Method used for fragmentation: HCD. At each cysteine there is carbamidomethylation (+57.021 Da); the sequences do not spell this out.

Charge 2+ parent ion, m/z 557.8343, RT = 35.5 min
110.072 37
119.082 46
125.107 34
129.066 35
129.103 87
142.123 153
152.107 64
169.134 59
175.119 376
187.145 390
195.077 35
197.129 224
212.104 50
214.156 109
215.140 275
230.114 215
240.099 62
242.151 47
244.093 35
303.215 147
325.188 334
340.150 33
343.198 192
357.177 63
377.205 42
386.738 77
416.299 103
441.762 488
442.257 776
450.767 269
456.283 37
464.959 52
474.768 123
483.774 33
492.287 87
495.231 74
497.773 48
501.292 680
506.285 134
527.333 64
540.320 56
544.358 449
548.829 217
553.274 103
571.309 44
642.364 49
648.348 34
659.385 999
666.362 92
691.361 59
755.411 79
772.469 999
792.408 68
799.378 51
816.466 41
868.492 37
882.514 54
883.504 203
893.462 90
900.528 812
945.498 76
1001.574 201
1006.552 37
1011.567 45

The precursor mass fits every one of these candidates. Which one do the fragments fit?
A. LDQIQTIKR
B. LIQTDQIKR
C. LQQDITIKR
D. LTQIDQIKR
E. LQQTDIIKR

Option D.

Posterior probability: 0.99
Fragment annotation: 175.119 y1+ | 303.215 y2+ | 416.299 y3+ | 544.358 y4+ | 659.385 y5+ | 772.469 y6+ | 386.738 y6++ | 900.528 y7+ | 450.767 y7++ | 1001.574 y8+ | 501.292 y8++ | 215.140 b2+ | 343.198 b3+ | 456.283 b4+ | 571.309 b5+ | 527.333 y4-NH3+ | 642.364 y5-NH3+ | 882.514 y7-H2O+ | 883.504 y7-NH3+ | 441.762 y7-H2O++ | 442.257 y7-NH3++ | 492.287 y8-H2O++ | 197.129 b2-H2O+ | 325.188 b3-H2O+ | 187.145 a2+ | 548.829 precursor-H2O++ | 212.104 internal TQ-H2O | 214.156 internal QI-CO | 230.114 internal TQ | 242.151 internal QI | 244.093 internal DQ | 357.177 internal QID